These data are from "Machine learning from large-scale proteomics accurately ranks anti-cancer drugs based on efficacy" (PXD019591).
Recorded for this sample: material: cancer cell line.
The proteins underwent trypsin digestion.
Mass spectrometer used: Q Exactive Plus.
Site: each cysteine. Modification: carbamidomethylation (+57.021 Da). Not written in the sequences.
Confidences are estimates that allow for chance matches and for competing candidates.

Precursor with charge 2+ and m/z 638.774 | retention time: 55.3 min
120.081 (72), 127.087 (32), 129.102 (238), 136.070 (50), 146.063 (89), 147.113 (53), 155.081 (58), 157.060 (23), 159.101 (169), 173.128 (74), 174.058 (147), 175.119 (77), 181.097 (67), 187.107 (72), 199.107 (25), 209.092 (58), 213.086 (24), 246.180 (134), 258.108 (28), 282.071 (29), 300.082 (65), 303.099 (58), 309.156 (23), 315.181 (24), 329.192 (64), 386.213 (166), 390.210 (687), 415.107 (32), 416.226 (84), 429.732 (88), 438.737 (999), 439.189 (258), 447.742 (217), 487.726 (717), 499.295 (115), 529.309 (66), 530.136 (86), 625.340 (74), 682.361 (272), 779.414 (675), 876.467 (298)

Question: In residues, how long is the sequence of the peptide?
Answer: The peptide has 12 residues.

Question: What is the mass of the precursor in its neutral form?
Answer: With 1.00728 as the proton mass, (m/z − 1.00728) × 2 = 1275.533 Da.

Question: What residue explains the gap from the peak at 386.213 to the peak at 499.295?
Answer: The step is 113.082; leucine or isoleucine (L/I) has residue mass 113.084 and matches it.

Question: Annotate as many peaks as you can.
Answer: 175.119: y1, 329.192: y3, 386.213: y4, 499.295: y5, 487.726: y10++, 174.058: b1, 303.099: b2, 625.340: y7-H3PO4, 682.361: y8-H3PO4, 779.414: y9-H3PO4, 390.210: y9-H3PO4++, 876.467: y10-H3PO4, 438.737: y10-H3PO4++, 146.063: a1, 127.087: int(PG-CO), 155.081: int(PG), 309.156: int(PPGG)

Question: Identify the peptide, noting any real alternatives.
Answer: [Acetyl]-MEPPGGS[Phospho]LGPGR
Certainty: 0.99